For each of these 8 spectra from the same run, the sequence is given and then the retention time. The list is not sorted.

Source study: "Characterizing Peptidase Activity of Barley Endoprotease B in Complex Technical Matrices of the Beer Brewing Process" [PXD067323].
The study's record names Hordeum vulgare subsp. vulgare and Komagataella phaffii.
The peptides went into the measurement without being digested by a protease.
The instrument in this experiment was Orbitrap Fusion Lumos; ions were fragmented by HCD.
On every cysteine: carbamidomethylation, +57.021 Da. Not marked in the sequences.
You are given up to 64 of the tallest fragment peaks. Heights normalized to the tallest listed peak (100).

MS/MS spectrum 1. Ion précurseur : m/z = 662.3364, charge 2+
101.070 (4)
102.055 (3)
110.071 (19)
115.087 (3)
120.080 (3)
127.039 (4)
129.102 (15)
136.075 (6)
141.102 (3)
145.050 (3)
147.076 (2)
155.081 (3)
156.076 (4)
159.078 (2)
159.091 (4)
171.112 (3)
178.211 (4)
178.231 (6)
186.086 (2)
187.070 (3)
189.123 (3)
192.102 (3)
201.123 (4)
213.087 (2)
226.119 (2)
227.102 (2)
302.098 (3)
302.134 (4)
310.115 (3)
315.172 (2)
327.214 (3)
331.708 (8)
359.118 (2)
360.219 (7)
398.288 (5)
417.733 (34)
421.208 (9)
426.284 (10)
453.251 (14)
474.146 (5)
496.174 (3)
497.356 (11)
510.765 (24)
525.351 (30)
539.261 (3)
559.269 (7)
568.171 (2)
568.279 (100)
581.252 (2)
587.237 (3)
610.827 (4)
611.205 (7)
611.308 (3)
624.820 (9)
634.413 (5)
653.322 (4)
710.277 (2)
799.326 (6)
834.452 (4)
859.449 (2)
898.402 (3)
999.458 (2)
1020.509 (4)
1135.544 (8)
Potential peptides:
1) RAVVVHGDADDLG (99%)
Peaks accounted for: imm. H = 110.071, DA-CO internal = 159.078, y2-H2O = 171.112, DA internal = 187.070, y2 = 189.123, DAD internal = 302.098, HGD internal = 310.115, b3 = 327.214, b6^2 = 331.708, GDAD internal = 359.118, b7^2 = 360.219, a4 = 398.288, b8^2 = 417.733, b4 = 426.284, b9^2 = 453.251, a5 = 497.356, b10^2 = 510.765, b5 = 525.351, b11-H2O^2 = 559.269, b11^2 = 568.279, y6-H2O = 587.237, b12^2 = 624.820, y8 = 799.326, b8 = 834.452, b11 = 1135.544
Elution time: 31.1 minutes

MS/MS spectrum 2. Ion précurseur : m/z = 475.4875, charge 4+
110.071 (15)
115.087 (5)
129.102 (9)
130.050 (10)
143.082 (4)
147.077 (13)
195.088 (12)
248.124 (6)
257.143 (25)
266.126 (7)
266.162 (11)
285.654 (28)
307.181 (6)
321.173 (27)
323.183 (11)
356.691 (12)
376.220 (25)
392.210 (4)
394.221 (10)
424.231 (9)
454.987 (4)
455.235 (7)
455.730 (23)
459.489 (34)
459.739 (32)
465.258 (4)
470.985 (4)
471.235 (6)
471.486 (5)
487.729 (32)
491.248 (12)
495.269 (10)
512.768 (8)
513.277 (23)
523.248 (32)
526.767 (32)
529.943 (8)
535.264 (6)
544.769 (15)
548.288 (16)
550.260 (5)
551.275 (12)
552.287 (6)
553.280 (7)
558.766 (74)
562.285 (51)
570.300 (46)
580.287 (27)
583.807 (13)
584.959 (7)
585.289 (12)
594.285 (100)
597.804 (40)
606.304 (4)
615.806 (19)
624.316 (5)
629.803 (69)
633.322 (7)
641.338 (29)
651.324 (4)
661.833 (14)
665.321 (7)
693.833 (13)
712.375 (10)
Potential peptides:
1) EARQRM[Oxidation]ADAAAAAGHKTQ (98%)
Peaks accounted for: imm. H = 110.071, AA-CO internal = 115.087, y1-NH3 = 130.050, AA internal = 143.082, y1 = 147.077, GH internal = 195.088, y2 = 248.124, y4^2 = 257.143, AGH internal = 266.126, HK internal = 266.162, y5^2 = 285.654, GHK internal = 323.183, y7^2 = 356.691, y3 = 376.220, y8^2 = 392.210, AGHK internal = 394.221, GHKT internal = 424.231, p-CH4SO^4 = 459.489, p-CH4SO^4 iso1 = 459.739, p-H2O^4 = 470.985, p-NH3^4 = 471.235, p-NH3^4 iso1 = 471.486, b8^2 = 487.729, y4-H2O = 495.269, y4 = 513.277, b9^2 = 523.248, b16^3 = 551.275, y5-H2O = 552.287, y5-NH3 = 553.280, b10^2 = 558.766, y5 = 570.300, b17^3 = 584.959, b17^3 iso1 = 585.289, b11^2 = 594.285, b12^2 = 629.803, b13^2 = 665.321, b14^2 = 693.833, y7 = 712.375
Elution time: 20.1 minutes

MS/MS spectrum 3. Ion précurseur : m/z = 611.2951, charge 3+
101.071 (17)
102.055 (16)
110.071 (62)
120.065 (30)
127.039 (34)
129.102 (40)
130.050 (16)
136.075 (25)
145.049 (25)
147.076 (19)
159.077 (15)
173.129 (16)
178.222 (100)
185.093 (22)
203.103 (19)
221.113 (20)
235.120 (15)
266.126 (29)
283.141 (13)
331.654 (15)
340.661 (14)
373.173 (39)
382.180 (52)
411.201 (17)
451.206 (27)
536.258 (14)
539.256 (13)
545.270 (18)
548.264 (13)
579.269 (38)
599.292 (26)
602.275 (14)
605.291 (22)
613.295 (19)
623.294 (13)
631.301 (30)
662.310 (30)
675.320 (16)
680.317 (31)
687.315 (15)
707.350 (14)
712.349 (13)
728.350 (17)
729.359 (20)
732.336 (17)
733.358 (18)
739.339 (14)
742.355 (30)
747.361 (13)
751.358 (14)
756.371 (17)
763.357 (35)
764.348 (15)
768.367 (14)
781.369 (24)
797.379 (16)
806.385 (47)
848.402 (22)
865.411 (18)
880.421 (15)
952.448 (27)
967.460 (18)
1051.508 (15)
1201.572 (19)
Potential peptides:
1) HQGQQTTVSPHPGQQTT (99%)
Peaks accounted for: imm. Q = 101.071, y1-H2O = 102.055, imm. H = 110.071, y1 = 120.065, SP internal = 185.093, y2-H2O = 203.103, y2 = 221.113, PH internal = 235.120, b2 = 266.126, PGQ internal = 283.141, b6-H2O^2 = 331.654, b6^2 = 340.661, b7-H2O^2 = 382.180, PGQQ internal = 411.201, b4 = 451.206, b5 = 579.269, p-H2O^3 = 605.291, y6-H2O = 613.295, y6 = 631.301, b6-H2O = 662.310, b6 = 680.317, b14-H2O^2 = 733.358, b14^2 = 742.355, b7-H2O = 763.357, y7 = 768.367, b7 = 781.369, b15-H2O^2 = 797.379, b15^2 = 806.385, y8-NH3 = 848.402, y8 = 865.411, b8 = 880.421, y9 = 952.448, b9 = 967.460, y10 = 1051.508, b11 = 1201.572
Elution time: 23.4 minutes

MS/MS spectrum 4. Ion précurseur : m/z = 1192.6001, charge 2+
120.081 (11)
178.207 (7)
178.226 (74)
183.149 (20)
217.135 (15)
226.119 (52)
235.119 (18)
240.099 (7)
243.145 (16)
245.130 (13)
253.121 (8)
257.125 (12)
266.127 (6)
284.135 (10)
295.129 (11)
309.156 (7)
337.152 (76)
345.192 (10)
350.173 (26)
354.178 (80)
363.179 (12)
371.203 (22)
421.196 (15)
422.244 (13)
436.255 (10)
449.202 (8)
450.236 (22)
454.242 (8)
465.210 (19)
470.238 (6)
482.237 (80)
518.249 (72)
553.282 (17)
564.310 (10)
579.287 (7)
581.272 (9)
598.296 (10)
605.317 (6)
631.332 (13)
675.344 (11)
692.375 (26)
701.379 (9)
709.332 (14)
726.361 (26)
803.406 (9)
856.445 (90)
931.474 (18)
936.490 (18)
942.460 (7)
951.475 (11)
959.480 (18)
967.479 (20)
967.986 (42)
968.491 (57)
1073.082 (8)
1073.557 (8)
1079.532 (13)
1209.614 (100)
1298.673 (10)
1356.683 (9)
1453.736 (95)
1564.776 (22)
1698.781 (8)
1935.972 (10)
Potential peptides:
1) [Gln->pyro-Glu]-QQPLPQQQPFPQQPQLPHQH (99%)
Peaks accounted for: imm. F = 120.081, PF-CO internal = 217.135, QP internal = 226.119, PH internal = 235.119, b2 = 240.099, PF internal = 245.130, QQ internal = 257.125, y2-H2O = 266.127, y2 = 284.135, a3 = 309.156, b3 = 337.152, PQQ internal = 354.178, PHQ internal = 363.179, y3 = 421.196, a4 = 422.244, QPLP internal = 436.255, b4 = 450.236, QPFP internal = 470.238, PQQQ internal = 482.237, y4 = 518.249, PQQQP internal = 579.287, PFPQQ internal = 598.296, y10^2 = 605.317, y5 = 631.332, b6 = 675.344, PLPQQQ internal = 692.375, PQLPHQ internal = 701.379, PQQQPF internal = 726.361, b7 = 803.406, y7 = 856.445, b8 = 931.474, y16-NH3^2 = 959.480, y8-NH3 = 967.479, y16^2 = 967.986, y16^2 iso1 = 968.491, y10 = 1209.614, y11 = 1356.683, y12 = 1453.736, y13-NH3 = 1564.776
Elution time: 46.7 minutes

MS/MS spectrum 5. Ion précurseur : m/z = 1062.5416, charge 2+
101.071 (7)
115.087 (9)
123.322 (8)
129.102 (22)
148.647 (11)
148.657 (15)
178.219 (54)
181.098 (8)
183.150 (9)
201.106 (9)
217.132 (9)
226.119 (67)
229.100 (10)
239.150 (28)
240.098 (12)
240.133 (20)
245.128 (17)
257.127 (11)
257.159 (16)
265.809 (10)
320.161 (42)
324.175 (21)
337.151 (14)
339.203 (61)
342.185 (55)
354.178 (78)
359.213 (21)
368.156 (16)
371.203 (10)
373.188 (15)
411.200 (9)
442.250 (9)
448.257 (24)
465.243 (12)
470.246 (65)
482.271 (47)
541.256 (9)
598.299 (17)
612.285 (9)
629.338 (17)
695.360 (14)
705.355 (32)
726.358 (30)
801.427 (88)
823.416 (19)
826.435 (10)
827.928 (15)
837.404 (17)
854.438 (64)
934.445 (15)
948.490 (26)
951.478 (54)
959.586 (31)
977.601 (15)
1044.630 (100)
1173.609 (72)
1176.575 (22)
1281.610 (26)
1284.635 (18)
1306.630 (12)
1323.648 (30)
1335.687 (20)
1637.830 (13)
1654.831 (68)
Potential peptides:
1) MPLQPQQQPQFPQQKPFG (99%)
Peaks accounted for: imm. Q = 101.071, a2 = 201.106, FP-CO internal = 217.132, QP internal = 226.119, b2 = 229.100, FP internal = 245.128, QQ internal = 257.127, QK internal = 257.159, y3 = 320.161, b3-H2O = 324.175, PLQ internal = 339.203, b3 = 342.185, QPQ internal = 354.178, PQF internal = 373.188, a4 = 442.250, y4 = 448.257, b4 = 470.246, PQQK internal = 482.271, PQFPQ internal = 598.299, b6 = 695.360, PQFPQQ internal = 726.358, y7 = 801.427, b7 = 823.416, y14^2 = 827.928, b8-NH3 = 934.445, y8 = 948.490, b8 = 951.478, y10 = 1173.609, b10 = 1176.575, y11-NH3 = 1284.635, b11-NH3 = 1306.630, b11 = 1323.648, y14-NH3 = 1637.830, y14 = 1654.831
Elution time: 48.9 minutes

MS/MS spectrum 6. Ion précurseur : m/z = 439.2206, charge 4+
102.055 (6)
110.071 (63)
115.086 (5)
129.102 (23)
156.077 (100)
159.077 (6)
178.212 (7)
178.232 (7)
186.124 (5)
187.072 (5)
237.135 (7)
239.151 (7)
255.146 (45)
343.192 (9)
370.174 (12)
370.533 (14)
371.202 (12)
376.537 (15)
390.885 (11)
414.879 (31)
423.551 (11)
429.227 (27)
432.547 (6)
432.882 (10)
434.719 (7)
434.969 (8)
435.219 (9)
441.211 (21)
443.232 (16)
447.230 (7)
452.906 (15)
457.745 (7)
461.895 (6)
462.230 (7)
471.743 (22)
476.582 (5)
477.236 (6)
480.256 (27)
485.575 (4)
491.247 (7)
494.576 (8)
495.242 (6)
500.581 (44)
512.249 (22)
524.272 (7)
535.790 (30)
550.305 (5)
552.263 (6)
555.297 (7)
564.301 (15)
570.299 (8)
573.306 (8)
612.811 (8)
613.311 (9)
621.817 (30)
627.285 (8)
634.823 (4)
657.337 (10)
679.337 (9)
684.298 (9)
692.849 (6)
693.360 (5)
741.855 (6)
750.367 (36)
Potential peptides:
1) VRDASRAEGKGDAADVH (99%)
Peaks accounted for: imm. E = 102.055, imm. H = 110.071, y1 = 156.077, AS internal = 159.077, GK internal = 186.124, DA internal = 187.072, y2-H2O = 237.135, b2-NH3 = 239.151, y2 = 255.146, b6^2 = 343.192, y3 = 370.174, b3 = 371.202, b11^3 = 376.537, b12^3 = 414.879, p-H2O^4 = 434.719, p-NH3^4 = 434.969, p-NH3^4 iso1 = 435.219, y4 = 441.211, b8^2 = 443.232, y14^3 = 461.895, y14^3 iso1 = 462.230, b9^2 = 471.743, b15^3 = 500.581, y5 = 512.249, b10^2 = 535.790, b11-H2O^2 = 555.297, b11^2 = 564.301, b12-H2O^2 = 612.811, b12-H2O^2 iso1 = 613.311, b12^2 = 621.817, b13^2 = 657.337, y7 = 684.298, b14^2 = 692.849, b15-NH3^2 = 741.855, b15^2 = 750.367
Elution time: 20.7 minutes

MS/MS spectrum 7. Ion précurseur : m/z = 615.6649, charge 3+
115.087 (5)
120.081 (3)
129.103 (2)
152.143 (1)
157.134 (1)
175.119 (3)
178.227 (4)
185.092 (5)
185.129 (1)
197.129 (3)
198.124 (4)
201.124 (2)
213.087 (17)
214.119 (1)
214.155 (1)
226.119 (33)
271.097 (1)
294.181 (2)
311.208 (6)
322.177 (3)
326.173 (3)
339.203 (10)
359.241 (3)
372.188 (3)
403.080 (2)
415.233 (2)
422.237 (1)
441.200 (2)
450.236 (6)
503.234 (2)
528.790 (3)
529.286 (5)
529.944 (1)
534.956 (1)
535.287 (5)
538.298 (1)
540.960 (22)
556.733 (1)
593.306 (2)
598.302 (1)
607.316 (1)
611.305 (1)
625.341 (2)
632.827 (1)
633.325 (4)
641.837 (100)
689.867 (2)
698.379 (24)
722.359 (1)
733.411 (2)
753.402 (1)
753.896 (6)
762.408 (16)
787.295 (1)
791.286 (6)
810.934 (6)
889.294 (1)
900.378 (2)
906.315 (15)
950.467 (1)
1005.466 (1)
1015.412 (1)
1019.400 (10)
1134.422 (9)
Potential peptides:
1) [Gln->pyro-Glu]-QLPQIPEQFRHEAIR (99%)
Peaks accounted for: imm. F = 120.081, AI-CO internal = 157.134, y1 = 175.119, AI internal = 185.129, a2 = 197.129, PQ-CO internal = 198.124, PQ internal = 226.119, a3 = 294.181, b3 = 322.177, LPQ internal = 339.203, y3 = 359.241, a4 = 422.237, b4 = 450.236, y8^2 = 528.790, y13^3 = 540.960, y9^2 = 593.306, y5 = 625.341, y10-H2O^2 = 632.827, y10-NH3^2 = 633.325, y10^2 = 641.837, y11-NH3^2 = 689.867, y11^2 = 698.379, y12-H2O^2 = 753.402, y12-NH3^2 = 753.896, y12^2 = 762.408, y13^2 = 810.934
Elution time: 52.1 minutes

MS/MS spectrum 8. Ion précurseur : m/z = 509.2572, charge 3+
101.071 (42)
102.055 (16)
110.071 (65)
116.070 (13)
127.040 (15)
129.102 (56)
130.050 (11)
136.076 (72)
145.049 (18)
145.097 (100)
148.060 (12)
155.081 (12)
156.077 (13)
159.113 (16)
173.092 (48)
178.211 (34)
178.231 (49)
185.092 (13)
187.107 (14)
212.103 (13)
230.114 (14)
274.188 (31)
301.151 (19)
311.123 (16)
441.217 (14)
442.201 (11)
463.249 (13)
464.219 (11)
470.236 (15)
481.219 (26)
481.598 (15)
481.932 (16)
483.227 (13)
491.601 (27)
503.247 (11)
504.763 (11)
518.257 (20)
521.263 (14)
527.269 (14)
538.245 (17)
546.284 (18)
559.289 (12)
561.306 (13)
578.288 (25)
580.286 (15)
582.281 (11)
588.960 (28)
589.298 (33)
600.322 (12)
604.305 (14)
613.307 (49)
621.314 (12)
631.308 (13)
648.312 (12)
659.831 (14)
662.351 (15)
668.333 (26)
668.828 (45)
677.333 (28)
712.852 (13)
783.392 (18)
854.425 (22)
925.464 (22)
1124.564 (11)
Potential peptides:
1) TAQTAQAAKDKTYE (99%)
Peaks accounted for: imm. Q = 101.071, imm. E = 102.055, y1-H2O = 130.050, imm. Y = 136.076, a2 = 145.097, y1 = 148.060, b2-H2O = 155.081, b2 = 173.092, QT-H2O internal = 212.103, QT internal = 230.114, b3 = 301.151, y2 = 311.123, p-H2O^3 = 503.247, y9-H2O^2 = 518.257, y9^2 = 527.269, y11-H2O^2 = 604.305, y11^2 = 613.307, y12-H2O^2 = 668.333, y12-NH3^2 = 668.828, y12^2 = 677.333, y13^2 = 712.852, y6 = 783.392, y7 = 854.425, y8 = 925.464, y10 = 1124.564
Elution time: 23.1 minutes